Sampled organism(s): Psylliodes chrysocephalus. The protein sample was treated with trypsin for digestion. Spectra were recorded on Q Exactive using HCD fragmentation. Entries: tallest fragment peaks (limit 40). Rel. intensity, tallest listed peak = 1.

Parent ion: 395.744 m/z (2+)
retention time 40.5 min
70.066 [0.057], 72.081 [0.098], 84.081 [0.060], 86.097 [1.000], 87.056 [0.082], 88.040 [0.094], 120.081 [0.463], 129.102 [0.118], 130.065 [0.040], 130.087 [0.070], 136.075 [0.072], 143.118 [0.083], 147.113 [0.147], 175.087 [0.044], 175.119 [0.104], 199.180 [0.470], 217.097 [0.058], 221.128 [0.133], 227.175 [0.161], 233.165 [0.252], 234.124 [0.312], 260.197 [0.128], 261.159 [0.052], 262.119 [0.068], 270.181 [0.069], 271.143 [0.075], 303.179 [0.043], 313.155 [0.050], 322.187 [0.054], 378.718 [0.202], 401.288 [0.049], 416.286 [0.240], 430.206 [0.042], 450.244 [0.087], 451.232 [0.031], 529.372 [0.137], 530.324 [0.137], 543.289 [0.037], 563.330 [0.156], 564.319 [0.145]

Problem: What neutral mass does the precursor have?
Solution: It is 789.473 Da, since (m/z − 1.00728) × 2 gives that value.

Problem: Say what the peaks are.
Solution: y1+ +K = 147.11, y2+ +L = 260.20, y4+ +GV = 416.29, y5+ +L = 529.37, b2+ +NF = 262.12, y1-H2O+ = 129.10, y1-NH3+ = 130.09, a1+ = 87.06, a2+ = 234.12, FL-CO internal = 233.17, FL internal = 261.16, LGV internal = 270.18, Imm-V = 72.08, Imm-K-NH3 = 84.08, Imm-L/I = 86.10, Imm-F = 120.08

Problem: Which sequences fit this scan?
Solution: NFLGVLK (confidence 98%)

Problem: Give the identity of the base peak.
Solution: Assignment for m/z 86.097: Imm-L/I, i.e. the immonium ion of leucine or isoleucine.

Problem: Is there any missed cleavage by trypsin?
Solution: Zero missed sites.

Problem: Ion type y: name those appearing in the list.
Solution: y1, y2, y4 and y5.

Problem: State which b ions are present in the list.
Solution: b2.